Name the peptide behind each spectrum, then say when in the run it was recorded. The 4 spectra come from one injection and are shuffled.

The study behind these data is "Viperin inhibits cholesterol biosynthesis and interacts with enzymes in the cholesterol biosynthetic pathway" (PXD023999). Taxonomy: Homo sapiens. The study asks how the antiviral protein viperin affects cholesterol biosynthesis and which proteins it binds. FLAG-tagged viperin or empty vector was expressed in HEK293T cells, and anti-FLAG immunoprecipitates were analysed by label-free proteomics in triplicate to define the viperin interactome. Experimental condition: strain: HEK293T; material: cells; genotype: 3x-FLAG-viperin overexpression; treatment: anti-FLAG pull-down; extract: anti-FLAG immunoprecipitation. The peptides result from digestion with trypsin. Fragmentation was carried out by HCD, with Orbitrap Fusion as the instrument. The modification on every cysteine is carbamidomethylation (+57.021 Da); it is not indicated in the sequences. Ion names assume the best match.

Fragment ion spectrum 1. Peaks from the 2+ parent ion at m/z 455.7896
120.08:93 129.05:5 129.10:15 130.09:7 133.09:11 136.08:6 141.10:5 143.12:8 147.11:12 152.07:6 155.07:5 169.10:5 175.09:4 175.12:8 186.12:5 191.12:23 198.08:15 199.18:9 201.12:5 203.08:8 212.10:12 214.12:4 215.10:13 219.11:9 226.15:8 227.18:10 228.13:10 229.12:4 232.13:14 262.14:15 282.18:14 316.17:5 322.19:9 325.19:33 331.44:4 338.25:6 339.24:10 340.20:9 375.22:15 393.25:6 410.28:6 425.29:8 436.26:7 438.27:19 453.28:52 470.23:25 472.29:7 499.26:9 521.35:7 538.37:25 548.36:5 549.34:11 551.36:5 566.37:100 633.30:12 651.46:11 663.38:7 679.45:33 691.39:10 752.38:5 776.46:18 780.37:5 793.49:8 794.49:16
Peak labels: y2 at 232.13 | b2 at 226.15 | b3 at 340.20 | b4 at 453.28 | b5 at 566.37 | b6 at 679.45 | b7 at 793.49 | y2-H2O at 214.12 | y2-NH3 at 215.10 | b3-H2O at 322.19 | b4-NH3 at 436.26 | b5-H2O at 548.36 | b5-NH3 at 549.34 | b7-NH3 at 776.46 | a4 at 425.29 | a5 at 538.37 | a6 at 651.46 | internal PNL at 325.19 | internal PNLI at 438.27 | internal PNLIL at 551.36
Putative peptide: KPNLILNV [0.99]
Recorded at 87.7 min

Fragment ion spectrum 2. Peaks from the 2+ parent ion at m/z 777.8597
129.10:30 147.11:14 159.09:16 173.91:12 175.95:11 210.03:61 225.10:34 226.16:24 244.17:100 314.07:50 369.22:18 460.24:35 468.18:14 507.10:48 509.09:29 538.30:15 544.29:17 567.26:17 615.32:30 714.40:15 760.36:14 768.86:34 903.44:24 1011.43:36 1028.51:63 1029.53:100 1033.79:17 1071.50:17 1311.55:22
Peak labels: y1 at 147.11 | y2 at 244.17 | y4 at 544.29 | y5 at 615.32 | y6 at 714.40 | b2 at 225.10 | b4 at 468.18 | b9 at 1011.43 | b11 at 1311.55 | y1-H2O at 129.10 | y2-H2O at 226.16 | p-H2O^2 at 768.86 | Imm-W at 159.09
Putative peptide: HSQDVNCVAWNPK [0.99]
Recorded at 55.6 min

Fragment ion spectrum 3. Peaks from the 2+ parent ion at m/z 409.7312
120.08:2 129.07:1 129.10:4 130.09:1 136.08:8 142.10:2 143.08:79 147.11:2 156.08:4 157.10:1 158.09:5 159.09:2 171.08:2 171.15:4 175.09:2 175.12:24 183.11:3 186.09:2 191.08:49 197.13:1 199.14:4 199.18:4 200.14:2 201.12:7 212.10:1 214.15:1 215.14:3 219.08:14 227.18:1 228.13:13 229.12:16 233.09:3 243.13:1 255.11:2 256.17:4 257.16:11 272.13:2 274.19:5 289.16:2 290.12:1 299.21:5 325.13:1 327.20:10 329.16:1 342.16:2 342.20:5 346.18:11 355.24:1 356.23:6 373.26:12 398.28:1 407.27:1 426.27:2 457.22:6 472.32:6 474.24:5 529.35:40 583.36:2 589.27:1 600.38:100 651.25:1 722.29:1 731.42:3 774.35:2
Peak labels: y1 at 175.12 | y2 at 274.19 | y3 at 373.26 | y4 at 472.32 | y5 at 529.35 | y6 at 600.38 | y7 at 731.42 | b2 at 219.08 | b3 at 290.12 | y1-NH3 at 158.09 | y2-NH3 at 257.16 | y3-NH3 at 356.23 | y6-NH3 at 583.36 | a2 at 191.08 | internal AG at 129.07 | internal GV-CO at 129.10 | internal GV at 157.10 | internal VV-CO at 171.15 | internal VV at 199.14 | internal AGV at 228.13 | internal GVV at 256.17 | internal AGVV at 327.20 | internal GVVV at 355.24
Putative peptide: SMAGVVVR [0.99]
Recorded at 55.5 min

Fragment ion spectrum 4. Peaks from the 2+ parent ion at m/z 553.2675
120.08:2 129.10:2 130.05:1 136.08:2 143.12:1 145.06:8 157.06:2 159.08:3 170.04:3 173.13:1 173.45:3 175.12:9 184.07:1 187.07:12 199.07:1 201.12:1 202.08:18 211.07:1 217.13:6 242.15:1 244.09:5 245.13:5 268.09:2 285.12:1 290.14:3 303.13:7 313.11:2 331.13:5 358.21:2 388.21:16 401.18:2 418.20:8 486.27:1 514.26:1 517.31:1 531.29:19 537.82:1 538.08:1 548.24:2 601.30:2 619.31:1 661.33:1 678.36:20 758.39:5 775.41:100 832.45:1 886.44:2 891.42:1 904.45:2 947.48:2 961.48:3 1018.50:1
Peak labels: y1 at 175.12 | y2 at 290.14 | y3 at 418.20 | y4 at 531.29 | y5 at 678.36 | y6 at 775.41 | y6^2 at 388.21 | y7 at 904.45 | y8 at 961.48 | y9 at 1018.50 | b2 at 145.06 | b3 at 202.08 | b4 at 331.13 | y3-NH3 at 401.18 | y4-NH3 at 514.26 | y5-NH3 at 661.33 | y6-NH3 at 758.39 | y7-H2O at 886.44 | b3-H2O at 184.07 | b4-H2O at 313.11 | a4 at 303.13 | internal GE-CO at 159.08 | internal GE at 187.07 | internal PF-CO at 217.13 | internal LQ at 242.15 | internal QD at 244.09 | internal PF at 245.13 | internal PFL at 358.21 | internal PFLQ at 486.27 | internal PFLQD at 601.30 | Imm-F at 120.08
Putative peptide: SGGEPFLQDR [0.99]
Recorded at 66.4 min